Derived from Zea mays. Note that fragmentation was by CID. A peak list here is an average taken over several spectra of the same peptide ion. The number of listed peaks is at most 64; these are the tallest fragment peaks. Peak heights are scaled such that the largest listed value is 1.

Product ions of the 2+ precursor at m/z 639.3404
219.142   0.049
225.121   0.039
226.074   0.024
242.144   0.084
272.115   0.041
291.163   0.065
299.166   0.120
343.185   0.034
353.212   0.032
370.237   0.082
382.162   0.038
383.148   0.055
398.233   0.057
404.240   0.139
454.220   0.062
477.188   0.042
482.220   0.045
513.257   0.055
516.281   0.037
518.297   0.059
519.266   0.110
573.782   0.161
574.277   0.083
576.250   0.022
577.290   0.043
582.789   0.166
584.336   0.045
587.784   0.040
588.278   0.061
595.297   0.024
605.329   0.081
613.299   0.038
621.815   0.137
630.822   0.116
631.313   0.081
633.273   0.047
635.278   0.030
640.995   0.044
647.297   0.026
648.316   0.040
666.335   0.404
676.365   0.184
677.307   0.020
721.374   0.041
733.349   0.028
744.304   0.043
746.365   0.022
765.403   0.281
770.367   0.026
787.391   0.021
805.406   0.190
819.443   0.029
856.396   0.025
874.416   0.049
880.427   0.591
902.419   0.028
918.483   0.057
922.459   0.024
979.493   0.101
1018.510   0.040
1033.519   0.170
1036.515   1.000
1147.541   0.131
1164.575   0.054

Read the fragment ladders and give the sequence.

The precursor m/z of 639.3404 at charge 2+ translates to a neutral mass of 1276.666 Da.

Reading from the C-terminal end, the y series starts at water plus a proton (19.018):
y ion 291.163: +272.145 = a stretch of undetermined residues
y ion 404.240: +113.077 = L/I
y ion 519.266: +115.026 = D
y ion 666.335: +147.069 = F
y ion 765.403: +99.068 = V
y ion 880.427: +115.024 = D
y ion 979.493: +99.066 = V
y ion 1036.515: +57.022 = G
y ion 1164.575: +128.060 = Q
Remaining mass between the last y ion and MH+: 113.10 = L/I

The b ladder begins at 1.007 (a proton) and is read from the N-terminus:
b2 242.144: +241.137 = perhaps L/I + Q (order unknown)
b3 299.166: +57.022 = G
b4 398.233: +99.067 = V
b5 513.257: +115.024 = D
b ion 874.416: +361.159 = a stretch of undetermined residues

From these steps alone: LQGVDVFDL<272.145>. Mass does not tell L from I, so L stands for either.

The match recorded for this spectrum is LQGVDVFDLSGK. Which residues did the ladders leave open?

SGK accounts for the 272.145 gap (calc. 272.148).
Its calculated mass is 1276.666 Da, and the precursor gives 1276.666.

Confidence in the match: 0.99
Annotation: 291.163 y3 +SGK, 404.240 y4 +L, 519.266 y5 +D, 666.335 y6 +F, 765.403 y7 +V, 880.427 y8 +D, 979.493 y9 +V, 1036.515 y10 +G, 1164.575 y11 +Q, 582.789 y11²⁺, 242.144 b2 +LQ, 299.166 b3 +G, 398.233 b4 +V, 513.257 b5 +D, 874.416 b8 +VFD, 1018.510 y10-H2O, 1147.541 y11-NH3, 573.782 y11-H2O²⁺, 574.277 y11-NH3²⁺, 225.121 b2-NH3, 595.297 b6-NH3, 370.237 a4, 630.822 prec-NH3²⁺, 272.115 GVD internal, 477.188 DVFD internal, 631.313 prec-NH3²⁺+i